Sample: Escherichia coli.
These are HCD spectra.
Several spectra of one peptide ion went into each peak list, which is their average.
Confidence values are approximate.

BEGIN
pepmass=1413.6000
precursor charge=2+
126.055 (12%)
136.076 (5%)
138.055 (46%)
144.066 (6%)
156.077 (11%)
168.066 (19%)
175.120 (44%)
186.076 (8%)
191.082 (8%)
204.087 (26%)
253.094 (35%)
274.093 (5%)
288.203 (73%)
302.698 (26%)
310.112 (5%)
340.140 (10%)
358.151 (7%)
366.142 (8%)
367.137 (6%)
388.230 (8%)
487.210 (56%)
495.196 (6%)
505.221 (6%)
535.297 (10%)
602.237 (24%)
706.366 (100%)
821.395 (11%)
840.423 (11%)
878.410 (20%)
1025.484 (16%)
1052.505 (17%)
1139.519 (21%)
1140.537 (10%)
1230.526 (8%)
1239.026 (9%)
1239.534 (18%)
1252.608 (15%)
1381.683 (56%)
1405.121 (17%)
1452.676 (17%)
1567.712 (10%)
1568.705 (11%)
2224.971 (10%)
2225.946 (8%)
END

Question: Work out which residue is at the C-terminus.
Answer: R (arginine).

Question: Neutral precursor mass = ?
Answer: The calculation (m/z − 1.00728) × 2 returns 2825.185 Da.

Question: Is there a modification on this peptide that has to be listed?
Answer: Yes, list deamidation on N4 and deamidation on N18.

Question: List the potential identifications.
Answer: YWHN[Deamidated]GGQWNDDAELNFGN[Deamidated]GNFNVR
Assignment confidence: 98%

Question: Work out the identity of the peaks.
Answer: 175.120 [y1] | 388.230 [y3] | 535.297 [y4] | 706.366 [y6] | 821.395 [y7] | 878.410 [y8] | 1025.484 [y9] | 1139.519 [y10] | 1252.608 [y11] | 1452.676 [y13] | 1567.712 [y14] | 2224.971 [y20] | 1239.026 [y22(2+)] | 487.210 [b3] | 602.237 [b4] | 1230.526 [y22-NH3(2+)] | 253.094 [internal HN[Deamidated]] | 310.112 [internal HN[Deamidated]G] | 367.137 [internal HN[Deamidated]GG] | 136.076 [imm. Y] | 1140.537 [y10 isotope] | 1239.534 [y22(2+) isotope] | 1568.705 [y14 isotope] | 2225.946 [y20 isotope]

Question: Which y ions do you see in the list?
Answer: y1, y3, y4, y6, y7, y8, y9, y10, y11, y13, y14, y20 and y22.

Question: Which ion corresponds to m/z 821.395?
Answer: That's y7 at m/z 821.395, in other words the last 7 residues (NGNFNVR), charge 1+.